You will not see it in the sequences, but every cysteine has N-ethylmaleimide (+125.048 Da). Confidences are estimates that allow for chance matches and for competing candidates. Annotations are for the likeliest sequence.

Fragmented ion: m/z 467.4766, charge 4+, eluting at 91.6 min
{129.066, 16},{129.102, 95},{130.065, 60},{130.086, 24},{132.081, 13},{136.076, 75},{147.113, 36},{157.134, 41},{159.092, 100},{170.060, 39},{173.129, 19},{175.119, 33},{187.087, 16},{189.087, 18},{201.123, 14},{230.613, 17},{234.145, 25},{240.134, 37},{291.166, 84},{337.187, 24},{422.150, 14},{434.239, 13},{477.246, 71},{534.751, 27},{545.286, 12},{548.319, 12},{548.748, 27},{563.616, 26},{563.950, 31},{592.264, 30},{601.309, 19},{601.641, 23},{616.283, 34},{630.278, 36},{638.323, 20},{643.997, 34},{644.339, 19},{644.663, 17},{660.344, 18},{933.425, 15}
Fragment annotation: 147.113 = y1 | 234.145 = y2 | 291.166 = y3 | 477.246 = y4 | 129.102 = y1-H2O | 130.086 = y1-NH3 | 230.613 = y4-NH3^2 | 240.134 = b2-H2O | 337.187 = b3-H2O | 434.239 = b4-H2O | 933.425 = b8-H2O | 548.748 = b9-H2O^2 | 630.278 = b10-H2O^2 | 136.076 = imm. Y | 159.092 = imm. W
Candidate: EKPPQM[Oxidation]SHYYLWGSK
Reliability: 90%
PTMs: oxidation on M6
Calculated monoisotopic mass: 1865.8771 Da
Error: +0.1 ppm
Intensity explained: 53%
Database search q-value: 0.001
Order not shown by the fragments: E1-L11

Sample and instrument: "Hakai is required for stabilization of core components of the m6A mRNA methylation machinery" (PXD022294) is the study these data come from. Sample from Drosophila melanogaster. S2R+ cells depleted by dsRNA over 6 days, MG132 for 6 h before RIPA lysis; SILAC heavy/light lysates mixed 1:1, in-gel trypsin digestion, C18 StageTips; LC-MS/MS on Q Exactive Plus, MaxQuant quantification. Sample conditions: strain: S2R+; material: cells; genotype: control knockdown (lacZ dsRNA). Peptides were produced with trypsin as the protease. The fragmentation method was HCD, and the measurements were made on Q Exactive Plus.